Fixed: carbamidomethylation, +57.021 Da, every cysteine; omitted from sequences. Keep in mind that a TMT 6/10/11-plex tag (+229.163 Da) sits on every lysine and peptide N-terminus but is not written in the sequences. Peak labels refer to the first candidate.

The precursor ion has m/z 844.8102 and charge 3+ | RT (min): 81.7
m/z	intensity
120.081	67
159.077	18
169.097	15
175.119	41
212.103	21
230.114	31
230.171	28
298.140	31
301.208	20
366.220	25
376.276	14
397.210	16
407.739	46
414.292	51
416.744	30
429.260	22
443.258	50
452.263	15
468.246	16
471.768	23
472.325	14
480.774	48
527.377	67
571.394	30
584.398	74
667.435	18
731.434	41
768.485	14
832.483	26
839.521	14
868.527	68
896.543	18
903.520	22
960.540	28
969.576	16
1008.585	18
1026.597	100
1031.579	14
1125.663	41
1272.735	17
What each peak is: [(175.119, "y1"), (472.325, "y4"), (571.394, "y5"), (868.527, "y8"), (969.576, "y9"), (1026.597, "y10"), (1125.663, "y11"), (1272.735, "y12"), (301.208, "b1"), (414.292, "b2"), (527.377, "b3"), (584.398, "b4"), (731.434, "b5"), (832.483, "b6"), (903.520, "b7"), (960.540, "b8"), (1031.579, "b9"), (1008.585, "y10-H2O"), (667.435, "b5-CH4SO"), (768.485, "b6-CH4SO"), (839.521, "b7-CH4SO"), (896.543, "b8-CH4SO"), (159.077, "internal-TG"), (169.097, "internal-PA"), (212.103, "internal-TAG-H2O"), (230.114, "internal-TAG"), (298.140, "internal-PAE"), (397.210, "internal-PAEV"), (468.246, "internal-PAEVA"), (120.081, "imm F"), (230.171, "cleaved tag")]
Best candidate: ALIGM[+15.9949]TAGATGAFVGTPAEVALIR [very strong, 99%]
Calculated monoisotopic mass: 2531.3984 Da
Share of listed intensity explained: 79%
Bond coverage: 17 of 23
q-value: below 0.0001
Protein's organism: Mus musculus
Neutral mass: 2531.409 Da

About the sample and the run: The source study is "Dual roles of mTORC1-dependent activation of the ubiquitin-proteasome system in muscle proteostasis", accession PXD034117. The sample was taken from Mus musculus. Experimental condition: material: skeletal muscle. Digest: trypsin. Data were collected on Q Exactive HF.